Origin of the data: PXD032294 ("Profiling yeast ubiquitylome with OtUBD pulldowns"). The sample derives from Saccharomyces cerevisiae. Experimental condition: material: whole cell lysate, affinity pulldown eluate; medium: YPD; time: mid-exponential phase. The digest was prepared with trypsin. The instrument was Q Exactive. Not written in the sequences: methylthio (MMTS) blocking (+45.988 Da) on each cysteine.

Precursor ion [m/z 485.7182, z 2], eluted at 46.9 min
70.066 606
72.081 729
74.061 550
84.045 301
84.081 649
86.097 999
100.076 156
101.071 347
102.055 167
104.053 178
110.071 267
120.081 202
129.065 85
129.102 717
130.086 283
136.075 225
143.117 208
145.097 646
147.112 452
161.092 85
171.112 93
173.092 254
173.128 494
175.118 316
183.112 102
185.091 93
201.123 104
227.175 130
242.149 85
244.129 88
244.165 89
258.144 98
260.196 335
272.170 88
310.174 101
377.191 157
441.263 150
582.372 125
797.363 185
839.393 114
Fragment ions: 72.081 [immonium V], 74.061 [immonium T], 175.118 [y1], 84.045 [immonium E-H2O], 136.075 [immonium Y], 104.053 [immonium M], 102.055 [immonium E], 839.393 [y7]
Putative peptide: MGEDVTYR
P(correct): 90%
Chemical formula: C40H63N11O15S
Calculated monoisotopic mass: 969.4226 Da
Precursor error: -0.8 ppm
Intensity explained: 23%
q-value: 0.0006
From protein: Rho-type GTPase-activating protein 2 (RGA2, Q06407)
Organism: Saccharomyces cerevisiae